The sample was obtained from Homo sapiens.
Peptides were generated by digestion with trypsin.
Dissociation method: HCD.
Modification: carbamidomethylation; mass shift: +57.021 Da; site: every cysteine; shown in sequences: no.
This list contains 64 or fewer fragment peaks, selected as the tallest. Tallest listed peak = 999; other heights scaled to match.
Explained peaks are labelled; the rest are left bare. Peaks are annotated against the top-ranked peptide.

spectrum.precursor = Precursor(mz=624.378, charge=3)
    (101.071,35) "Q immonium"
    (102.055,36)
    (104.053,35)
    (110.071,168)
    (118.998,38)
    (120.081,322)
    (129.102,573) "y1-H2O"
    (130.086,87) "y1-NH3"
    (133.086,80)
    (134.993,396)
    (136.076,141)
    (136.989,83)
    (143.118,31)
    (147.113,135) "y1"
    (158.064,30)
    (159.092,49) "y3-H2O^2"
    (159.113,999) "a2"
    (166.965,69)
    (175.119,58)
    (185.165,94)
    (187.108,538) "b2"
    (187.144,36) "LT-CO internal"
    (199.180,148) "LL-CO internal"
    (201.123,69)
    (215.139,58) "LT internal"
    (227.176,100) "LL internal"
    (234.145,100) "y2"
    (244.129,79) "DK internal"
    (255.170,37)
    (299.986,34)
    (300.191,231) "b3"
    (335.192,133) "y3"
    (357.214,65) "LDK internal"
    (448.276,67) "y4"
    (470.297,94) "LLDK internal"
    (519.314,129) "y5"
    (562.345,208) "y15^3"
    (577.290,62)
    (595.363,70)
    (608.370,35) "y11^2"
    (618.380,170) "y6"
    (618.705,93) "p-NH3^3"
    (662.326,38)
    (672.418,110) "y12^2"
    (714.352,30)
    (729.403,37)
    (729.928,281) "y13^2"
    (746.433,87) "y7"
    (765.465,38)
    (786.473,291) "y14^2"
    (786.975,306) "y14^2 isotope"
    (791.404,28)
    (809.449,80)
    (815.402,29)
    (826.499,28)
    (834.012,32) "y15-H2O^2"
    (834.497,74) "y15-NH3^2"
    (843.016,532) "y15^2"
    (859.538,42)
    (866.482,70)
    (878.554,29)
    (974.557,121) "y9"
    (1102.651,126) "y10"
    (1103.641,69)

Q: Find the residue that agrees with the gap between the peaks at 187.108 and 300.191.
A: Gap of 113.083 observed, consistent with residue mass 113.084 for leucine or isoleucine (L/I).

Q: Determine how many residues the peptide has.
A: 17 residues.

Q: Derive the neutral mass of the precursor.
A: 1870.112 Da = 3 × (m/z − 1.00728).

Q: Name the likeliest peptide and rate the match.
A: SVLLDKIKN(deam)LQVALTSK
Conf.: almost certain, 98%